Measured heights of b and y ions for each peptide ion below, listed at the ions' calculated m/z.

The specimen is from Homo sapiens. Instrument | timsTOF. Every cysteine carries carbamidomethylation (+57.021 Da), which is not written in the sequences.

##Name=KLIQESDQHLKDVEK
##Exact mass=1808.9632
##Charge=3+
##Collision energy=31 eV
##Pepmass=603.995
m/z intensidade atribuição
242.186 4417 b2
355.270 4285 b3
375.224 4221 y3
471.748 8701 b8(2+)
490.251 1234 y4
498.777 4934 y8(2+)
540.278 4092 b9(2+)
556.291 5322 y9(2+)
612.372 3442 b5
618.346 4741 y5
664.328 5322 y11(2+)
718.381 10000 b12(2+)
728.357 9219 y12(2+)
731.430 3311 y6
767.915 5908 b13(2+)
784.899 4934 y13(2+)
814.430 6816 b7
832.436 5000 b14(2+)
841.441 5781 y14(2+)
868.489 4675 y7
942.489 584 b8
996.547 4351 y8
1079.548 649 b9
1192.632 2661 b10
1198.606 584 y10
1327.649 2598 y11
$$$$

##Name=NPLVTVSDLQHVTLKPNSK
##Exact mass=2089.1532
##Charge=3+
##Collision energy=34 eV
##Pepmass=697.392
m/z intensidade atribuição
325.187 8281 b3
348.188 9141 y3
424.255 3765 b4
445.241 6128 y4
573.336 5269 y5
632.872 7417 y11(2+)
686.420 7310 y6
690.386 4624 y12(2+)
733.902 10000 y13(2+)
783.436 6343 y14(2+)
833.960 5376 y15(2+)
886.536 6235 y8
940.036 8066 y17(2+)
1023.595 3440 y9
1151.653 9570 y10
$$$$

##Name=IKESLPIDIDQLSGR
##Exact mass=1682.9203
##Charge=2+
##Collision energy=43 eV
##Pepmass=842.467
m/z intensidade atribuição
371.229 6606 b3
432.257 2053 y4
458.261 10000 b4
560.315 8750 y5
571.345 7319 b5
675.342 3750 y6
781.482 2856 b7
788.426 3303 y7
903.453 4375 y8
1113.590 7056 y10
1124.620 4822 b10
1226.674 6069 y11
1313.706 4822 y12
1442.749 3572 y13
$$$$

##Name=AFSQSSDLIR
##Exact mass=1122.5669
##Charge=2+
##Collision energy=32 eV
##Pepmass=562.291
m/z intensidade atribuição
401.287 2820 y3
603.346 4631 y5
690.378 10000 y6
818.437 3088 y7
905.469 6177 y8
$$$$

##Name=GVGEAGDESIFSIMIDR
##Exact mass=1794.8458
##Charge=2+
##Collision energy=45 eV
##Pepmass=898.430
m/z intensidade atribuição
343.161 5938 b4
414.198 7266 b5
534.270 5547 y4
647.354 10000 y5
715.289 5938 b8
734.387 3125 y6
802.321 6641 b9
881.455 2031 y7
915.405 5547 b10
994.539 703 y8
1081.571 6172 y9
1262.590 1641 b13
1325.641 1406 y11
1453.699 4297 y13
1582.742 4766 y14
$$$$

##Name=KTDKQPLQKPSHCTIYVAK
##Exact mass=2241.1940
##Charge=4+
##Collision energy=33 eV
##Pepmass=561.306
m/z intensidade atribuição
317.218 3850 y3
345.177 1740 b3
349.695 9688 b6(2+)
406.237 4844 b7(2+)
473.272 4409 b4
480.282 10000 y4
496.255 8569 y8(2+)
539.771 9878 y9(2+)
588.298 807 y10(2+)
593.366 3291 y5
601.330 5156 b5
698.383 2795 b6
772.916 5405 y13(2+)
821.443 3726 y14(2+)
854.444 1987 y7
881.967 3789 b15(2+)
939.526 559 b8
991.503 2174 y8
1175.588 1987 y10
$$$$

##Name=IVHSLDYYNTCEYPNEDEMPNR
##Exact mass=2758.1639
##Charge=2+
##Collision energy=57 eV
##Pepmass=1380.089
m/z intensidade atribuição
350.219 5615 b3
386.215 4824 y3
517.255 4473 y4
550.335 4648 b5
646.298 10000 y5
665.362 6143 b6
761.325 5264 y6
828.425 4648 b7
890.367 2544 y7
991.488 1842 b8
1101.463 4385 y9
1206.579 6230 b10
1264.526 1053 y10
1393.569 2896 y11
1658.716 1578 b13
$$$$

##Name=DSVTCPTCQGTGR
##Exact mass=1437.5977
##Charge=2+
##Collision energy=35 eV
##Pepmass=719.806
m/z intensidade atribuição
302.135 3035 b3
390.210 3723 y4
403.182 2690 b4
518.268 5791 y5
563.213 6001 b5
678.299 5103 y6
761.313 4207 b7
779.346 2620 y7
876.399 10000 y8
1036.430 3379 y9
1137.478 3586 y10
1236.546 2620 y11
$$$$

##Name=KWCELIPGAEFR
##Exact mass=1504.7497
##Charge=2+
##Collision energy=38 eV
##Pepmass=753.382
m/z intensidade atribuição
315.182 3884 b2
322.187 5859 y2
475.212 3218 b3
522.267 1433 y4
604.255 1847 b4
676.341 10000 y6
717.339 3120 b5
789.425 2134 y7
830.423 2644 b6
902.509 1560 y8
927.476 764 b7
1031.552 4014 y9
1184.577 955 b10
1191.583 287 y10
1377.662 287 y11
$$$$

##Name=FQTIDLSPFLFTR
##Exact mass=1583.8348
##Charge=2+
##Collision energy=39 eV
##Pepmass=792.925
m/z intensidade atribuição
276.134 10000 b2
377.182 5312 b3
423.235 9033 y3
536.319 3311 y4
605.293 7036 b5
683.388 3242 y5
780.440 9727 y6
805.409 4207 b7
867.472 8140 y7
980.556 3862 y8
1095.583 4758 y9
1208.667 3655 y10
1309.683 7173 b11
1309.715 1517 y11
$$$$

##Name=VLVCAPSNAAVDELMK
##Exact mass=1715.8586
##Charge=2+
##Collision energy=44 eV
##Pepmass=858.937
m/z intensidade atribuição
312.228 10000 b3
472.259 9604 b4
543.296 10000 b5
635.307 5396 y5
734.375 6577 y6
805.412 9473 y7
1082.566 3289 b11
1174.577 9868 y11
1245.614 7104 y12
1326.636 7104 b13
$$$$

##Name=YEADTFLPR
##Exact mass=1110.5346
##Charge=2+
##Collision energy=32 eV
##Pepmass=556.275
m/z intensidade atribuição
272.172 8447 y2
385.256 9146 y3
479.177 5737 b4
532.324 5347 y4
580.225 5195 b5
633.372 7441 y5
748.399 4187 y6
819.436 10000 y7
948.479 5967 y8
$$$$

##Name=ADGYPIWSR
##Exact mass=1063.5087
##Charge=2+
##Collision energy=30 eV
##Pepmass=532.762
m/z intensidade atribuição
244.093 3035 b3
262.151 759 y2
448.230 5864 y3
561.314 1517 y4
617.293 1689 b6
658.367 10000 y5
821.430 3999 y6
878.452 1897 y7
$$$$